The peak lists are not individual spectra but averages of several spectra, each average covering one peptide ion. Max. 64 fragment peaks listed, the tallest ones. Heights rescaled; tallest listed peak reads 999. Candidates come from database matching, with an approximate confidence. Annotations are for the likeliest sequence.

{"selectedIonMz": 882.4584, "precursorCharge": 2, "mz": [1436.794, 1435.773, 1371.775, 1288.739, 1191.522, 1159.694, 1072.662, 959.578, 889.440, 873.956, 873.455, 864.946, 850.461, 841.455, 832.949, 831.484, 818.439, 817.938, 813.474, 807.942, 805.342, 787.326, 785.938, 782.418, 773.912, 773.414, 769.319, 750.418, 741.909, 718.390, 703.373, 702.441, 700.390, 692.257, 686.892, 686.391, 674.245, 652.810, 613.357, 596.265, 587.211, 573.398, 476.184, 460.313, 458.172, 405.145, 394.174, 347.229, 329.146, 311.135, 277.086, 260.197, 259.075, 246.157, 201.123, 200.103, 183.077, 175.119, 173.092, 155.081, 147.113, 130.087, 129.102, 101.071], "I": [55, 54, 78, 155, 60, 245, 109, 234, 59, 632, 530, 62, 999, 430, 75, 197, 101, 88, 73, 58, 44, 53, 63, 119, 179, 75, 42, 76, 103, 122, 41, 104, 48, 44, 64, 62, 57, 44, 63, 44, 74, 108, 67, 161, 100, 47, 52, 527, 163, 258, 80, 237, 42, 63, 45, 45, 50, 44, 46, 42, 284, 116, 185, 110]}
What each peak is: precursor-CH4SO++ at 850.46 | precursor-H2O++ M+1 at 873.96 | precursor-H2O++ at 873.46 | y3 at 347.23 | y1 at 147.11 | b3-H2O at 311.14 | y10 at 1159.69 | y2 at 260.20 | y8 at 959.58 | y7 at 831.48 | y1-H2O at 129.10 | y13-NH3++ at 773.91 | b3 at 329.15 | y4 at 460.31 | y11 at 1288.74 | y12++ at 718.39 | y13++ at 782.42 | y1-NH3 at 130.09 | imm(Q) at 101.07 | y9 at 1072.66 | y5 at 573.40 | y6 at 702.44 | y14++ M+1 at 818.44 | b4-H2O at 458.17 | y14++ at 817.94 | internal-M(ox)E at 277.09 | y12-CH4SO at 1371.78 | y13-CH4SO++ at 750.42 | y13-H2O++ at 773.41 | b5-H2O at 587.21 | y7-H2O at 813.47 | b4 at 476.18 | y12-CH4SO++ M+1 at 686.89 | y14-CH4SO++ at 785.94 | y12-CH4SO++ at 686.39 | b10 at 1191.52 | b6-H2O at 674.25 | y12 M+1 at 1436.79 | y12 at 1435.77 | b7-H2O at 787.33 | b2-H2O at 183.08 | internal-QM(ox)E at 405.15 | a2 at 173.09 | internal-AQ at 200.10 | internal-SL at 201.12 | b11++ at 652.81 | b10++ at 596.27 | b6 at 692.26 | b7 at 805.34 | internal-M(ox)E-H2O at 259.08
Interpretation: EAQM(ox)ESLKEELLSLK [very strong]
Modified residues: oxidation on M4 | Molecular formula: C75H130N18O28S | Theoretical neutral mass: 1762.9023 Da | Share of listed intensity explained: 86% | Cleavages seen: 14 of 14 | Protein: Keratin, type I cuticular Ha3-II (KRT33B, Q14525) | Protein positions: 177-191 | Taxon: Homo sapiens | Residues whose order the peaks leave open: none

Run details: Sampled organism(s): Homo sapiens. The fragmentation method was HCD.